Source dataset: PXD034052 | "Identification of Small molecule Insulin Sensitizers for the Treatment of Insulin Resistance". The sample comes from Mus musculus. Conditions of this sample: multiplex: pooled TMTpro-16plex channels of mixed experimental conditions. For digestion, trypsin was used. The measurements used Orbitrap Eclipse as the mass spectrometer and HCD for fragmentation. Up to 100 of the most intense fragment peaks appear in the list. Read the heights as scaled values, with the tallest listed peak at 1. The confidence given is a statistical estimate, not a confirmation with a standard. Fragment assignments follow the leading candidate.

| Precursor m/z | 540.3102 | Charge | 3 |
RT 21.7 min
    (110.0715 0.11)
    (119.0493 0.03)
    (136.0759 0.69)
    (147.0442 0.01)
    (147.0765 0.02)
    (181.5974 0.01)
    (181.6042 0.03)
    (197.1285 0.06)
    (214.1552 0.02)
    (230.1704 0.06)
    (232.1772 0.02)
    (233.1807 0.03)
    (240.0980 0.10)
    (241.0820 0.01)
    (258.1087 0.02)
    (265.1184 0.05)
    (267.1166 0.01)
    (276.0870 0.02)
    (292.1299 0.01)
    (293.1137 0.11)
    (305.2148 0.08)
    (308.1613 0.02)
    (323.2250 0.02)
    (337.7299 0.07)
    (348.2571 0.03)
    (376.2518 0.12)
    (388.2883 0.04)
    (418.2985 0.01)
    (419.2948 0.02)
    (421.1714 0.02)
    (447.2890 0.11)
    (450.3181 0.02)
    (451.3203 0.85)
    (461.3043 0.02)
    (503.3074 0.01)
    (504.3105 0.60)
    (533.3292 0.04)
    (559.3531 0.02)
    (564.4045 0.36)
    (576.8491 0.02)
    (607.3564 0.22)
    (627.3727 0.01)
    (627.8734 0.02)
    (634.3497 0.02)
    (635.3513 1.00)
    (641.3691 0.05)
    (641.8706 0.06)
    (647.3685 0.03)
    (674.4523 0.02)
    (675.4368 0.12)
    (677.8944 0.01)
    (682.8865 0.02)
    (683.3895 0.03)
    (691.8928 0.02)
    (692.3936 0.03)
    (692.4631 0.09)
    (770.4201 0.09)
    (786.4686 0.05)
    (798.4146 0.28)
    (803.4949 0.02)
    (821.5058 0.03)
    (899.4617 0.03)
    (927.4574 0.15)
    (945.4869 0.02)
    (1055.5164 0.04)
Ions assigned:
ion	m/z
y1 +K(tmtpro)	451.3203
y2 +L	564.4045
y3 +Q	692.4631
y4 +E	821.5058
b1 +(tmtpro)-A	376.2518
b2 +A	447.2890
b3 +G	504.3105
b4 +M	635.3513
b5 +Y	798.4146
b6 +E	927.4574
b7 +Q	1055.5164
y3-H2O	674.4523
y3-NH3	675.4368
y4-H2O	803.4949
a1	348.2571
a2	419.2948
a4	607.3564
a5	770.4201
a6	899.4617
internal-EQ-H2O	240.0980
internal-EQ	258.1087
internal-YE-CO	265.1184
internal-YE	293.1137
internal-YEQ	421.1714
imm. Y	136.0759
tag ion	305.2148
Proposed peptide: (tmtpro)-AAGMYEQLK(tmtpro)
Estimated probability: 99%
PTMs: a TMTpro tag on the N-terminus and a TMTpro tag on K9 | Chemical formula: C60[13C]14H121N13[15N]4O20S | Intensity explained: 83% | Bonds covered: 8 of 8 | Source protein: 26S proteasome non-ATPase regulatory subunit 8 (Psmd8, Q9CX56) | Precursor neutral mass: 1617.909 Da